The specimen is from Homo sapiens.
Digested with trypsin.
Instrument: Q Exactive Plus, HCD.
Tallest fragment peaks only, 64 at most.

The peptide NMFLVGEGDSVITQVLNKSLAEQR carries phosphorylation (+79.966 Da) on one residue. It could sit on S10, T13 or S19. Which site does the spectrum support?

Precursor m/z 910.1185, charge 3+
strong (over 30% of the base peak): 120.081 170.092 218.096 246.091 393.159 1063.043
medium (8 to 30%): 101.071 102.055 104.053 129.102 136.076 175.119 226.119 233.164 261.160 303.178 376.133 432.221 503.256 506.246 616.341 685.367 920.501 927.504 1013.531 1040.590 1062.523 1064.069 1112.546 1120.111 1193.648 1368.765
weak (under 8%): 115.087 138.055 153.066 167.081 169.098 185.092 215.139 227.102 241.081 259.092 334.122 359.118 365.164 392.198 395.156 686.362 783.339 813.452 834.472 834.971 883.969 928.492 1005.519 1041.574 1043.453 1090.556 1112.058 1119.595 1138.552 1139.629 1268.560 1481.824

The ion evidence from y6 at 783.339 and y9 at 1138.552 matches a modified S19 and not a modification on T13. Checked against y6 at 783.339 and y9 at 1138.552: S19 fits, no fit for S10. The site is S19, that is, NMFLVGEGDSVITQVLNKS[Phospho]LAEQR.

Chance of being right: 99%
Explained peaks:
101.07 imm Q
102.06 imm E
104.05 imm M
120.08 imm F
175.12 y1
215.14 int IT
218.10 a2
233.16 int FL-28
246.09 b2
261.16 int FL
303.18 y2
359.12 int GEGD
365.16 a3
376.13 b3-17
392.20 int MFL
393.16 b3
432.22 y3
503.26 y4
506.25 b4
616.34 y5
685.37 y6-98
783.34 y6
813.45 y7-98
834.47 y15-98(2+)
834.97 y15-98(2+) 13C
920.50 y17-98(2+)
927.50 y8-98
1013.53 y19-98(2+)
1040.59 y9-98
1062.52 y19(2+)
1112.06 y20(2+)
1138.55 y9
1368.77 y12-98